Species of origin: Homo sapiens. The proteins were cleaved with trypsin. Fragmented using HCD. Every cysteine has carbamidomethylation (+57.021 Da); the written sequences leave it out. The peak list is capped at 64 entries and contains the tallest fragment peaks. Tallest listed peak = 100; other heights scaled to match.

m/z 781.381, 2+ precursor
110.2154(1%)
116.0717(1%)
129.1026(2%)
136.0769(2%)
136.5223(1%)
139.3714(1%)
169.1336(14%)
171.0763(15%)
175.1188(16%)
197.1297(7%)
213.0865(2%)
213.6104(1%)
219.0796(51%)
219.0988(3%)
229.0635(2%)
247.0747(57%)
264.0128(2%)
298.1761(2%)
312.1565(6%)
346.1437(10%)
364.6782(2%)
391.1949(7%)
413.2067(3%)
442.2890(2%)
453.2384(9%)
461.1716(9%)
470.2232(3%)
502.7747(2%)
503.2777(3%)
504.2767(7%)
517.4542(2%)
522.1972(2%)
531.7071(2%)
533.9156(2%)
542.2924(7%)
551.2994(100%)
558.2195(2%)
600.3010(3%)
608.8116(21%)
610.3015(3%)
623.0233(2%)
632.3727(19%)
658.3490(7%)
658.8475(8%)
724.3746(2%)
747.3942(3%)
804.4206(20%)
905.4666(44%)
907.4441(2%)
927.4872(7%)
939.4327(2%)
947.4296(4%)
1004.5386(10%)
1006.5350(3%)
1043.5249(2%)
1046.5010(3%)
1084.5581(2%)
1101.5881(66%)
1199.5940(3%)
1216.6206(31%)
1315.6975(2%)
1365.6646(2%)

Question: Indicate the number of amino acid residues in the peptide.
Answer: 14 residues long.

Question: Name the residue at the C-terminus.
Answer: Arginine, i.e. R.

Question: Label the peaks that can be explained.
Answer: {"551.2994": "y10 2+", "1101.5881": "y10", "247.0747": "b2", "219.0796": "a2", "905.4666": "y8", "1216.6206": "y11", "608.8116": "y11 2+", "804.4206": "y7", "632.3727": "y5", "175.1188": "y1", "169.1336": "int(PV-CO)", "346.1437": "b3", "1004.5386": "y9", "453.2384": "y8 2+", "461.1716": "b4", "658.8475": "y12 2+ isotope", "658.3490": "y12 2+", "542.2924": "y10-H2O 2+", "197.1297": "int(PV)", "391.1949": "y3", "504.2767": "y4", "312.1565": "int(VDP)", "600.3010": "y11-NH3 2+", "503.2777": "y9 2+ isotope", "470.2232": "int(PVTGD)", "1199.5940": "y11-NH3", "413.2067": "int(DPVT)", "747.3942": "y6", "1315.6975": "y12", "1084.5581": "y10-NH3", "502.7747": "y9 2+", "213.0865": "int(DP)", "298.1761": "int(PVT)", "558.2195": "b5", "229.0635": "b2-H2O"}

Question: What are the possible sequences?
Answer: DMVDPVTGDKLTDR
Confidence: 99%